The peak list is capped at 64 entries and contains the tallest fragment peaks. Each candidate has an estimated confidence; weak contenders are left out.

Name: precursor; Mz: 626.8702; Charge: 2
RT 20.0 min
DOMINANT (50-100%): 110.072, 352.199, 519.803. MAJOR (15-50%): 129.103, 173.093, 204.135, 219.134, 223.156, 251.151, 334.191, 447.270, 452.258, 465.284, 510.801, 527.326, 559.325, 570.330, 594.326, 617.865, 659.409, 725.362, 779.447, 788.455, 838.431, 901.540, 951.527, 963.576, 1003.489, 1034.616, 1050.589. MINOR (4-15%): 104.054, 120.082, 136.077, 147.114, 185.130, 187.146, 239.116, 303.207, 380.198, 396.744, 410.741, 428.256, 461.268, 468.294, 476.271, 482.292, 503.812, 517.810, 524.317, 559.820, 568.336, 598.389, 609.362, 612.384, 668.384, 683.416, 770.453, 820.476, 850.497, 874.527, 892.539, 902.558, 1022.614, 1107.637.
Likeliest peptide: LTHLEGKLAATV, firm
Modified residues: none
Calculated monoisotopic mass: 1251.7187 Da
Matched intensity: 64%
Cleavages seen: 10 of 11
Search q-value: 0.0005
Observed mass: 1251.726 Da
Residues whose order the peaks leave open: G6-K7
Peak labels:
  110.072 Imm-H
  173.093 int AT
  185.130 int LA
  187.146 a(2)
  219.134 y(2)
  223.156 int HL-CO
  239.116 int TH
  251.151 int HL
  334.191 b(3)-H2O
  352.199 b(3)
  380.198 int HLE
  428.256 int LEGK
  447.270 b(4)-H2O
  465.284 b(4)
  482.292 b(9)^2+
  510.801 y(10)-H2O^2+
  517.810 b(10)^2+
  519.803 y(10)^2+
  559.325 b(11)-H2O^2+
  559.820 b(11)-NH3^2+
  568.336 b(11)^2+
  570.330 y(11)^2+
  594.326 b(5)
  617.865 parent-H2O^2+
  659.409 y(7)
  770.453 y(8)-H2O
  779.447 b(7)
  788.455 y(8)
  874.527 b(8)-H2O
  892.539 b(8)
  901.540 y(9)
  963.576 b(9)
  1034.616 b(10)

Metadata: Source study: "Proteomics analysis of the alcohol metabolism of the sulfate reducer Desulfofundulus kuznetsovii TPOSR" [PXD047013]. organism=Desulfofundulus sp. TPOSR. Recorded for this sample: strain: TPOSR (DSM 110707); genome: GCF_011393055.1; material: cells; treatment: methanol (20 mM) as electron donor; time: mid-exponential phase. Digested with trypsin. MS instrument: Orbitrap Exploris 480 | fragmentation: HCD.